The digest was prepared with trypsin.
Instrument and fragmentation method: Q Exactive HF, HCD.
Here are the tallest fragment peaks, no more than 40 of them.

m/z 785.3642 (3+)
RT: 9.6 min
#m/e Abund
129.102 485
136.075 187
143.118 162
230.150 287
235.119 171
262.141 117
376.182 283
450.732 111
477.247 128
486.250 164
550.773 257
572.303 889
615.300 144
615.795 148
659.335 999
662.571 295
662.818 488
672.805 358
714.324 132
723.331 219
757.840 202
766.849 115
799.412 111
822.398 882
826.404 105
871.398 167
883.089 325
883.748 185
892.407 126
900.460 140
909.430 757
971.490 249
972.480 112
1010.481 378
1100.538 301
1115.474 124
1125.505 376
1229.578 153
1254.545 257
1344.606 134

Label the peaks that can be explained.
262.141 is y2 | 376.182 is y3 | 572.303 is y5 | 659.335 is y6 | 822.398 is y7 | 909.430 is y8 | 1010.481 is y9 | 1125.505 is y10 | 1254.545 is y11 | 230.150 is b2 | 799.412 is b7 | 900.460 is b8 | 450.732 is b8++ | 971.490 is b9 | 486.250 is b9++ | 1100.538 is b10 | 550.773 is b10++ | 1229.578 is b11 | 615.300 is b11++ | 1344.606 is b12 | 672.805 is b12++ | 723.331 is b13++ | 766.849 is b14++ | 129.102 is y1-H2O | 892.407 is y8-NH3 | 477.247 is b9-H2O++ | 714.324 is b13-H2O++ | 757.840 is b14-H2O++ | 235.119 is PH internal | 136.075 is immonium Y

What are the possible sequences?
#1 TKPHYTATAEEDTSYSPVNDK 99%

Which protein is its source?
Putative lysosome membrane protein 2 (SMAX5B_013777, A0A2U9CGW8), residues 529 to 549; number of other genes with the same peptide: 2.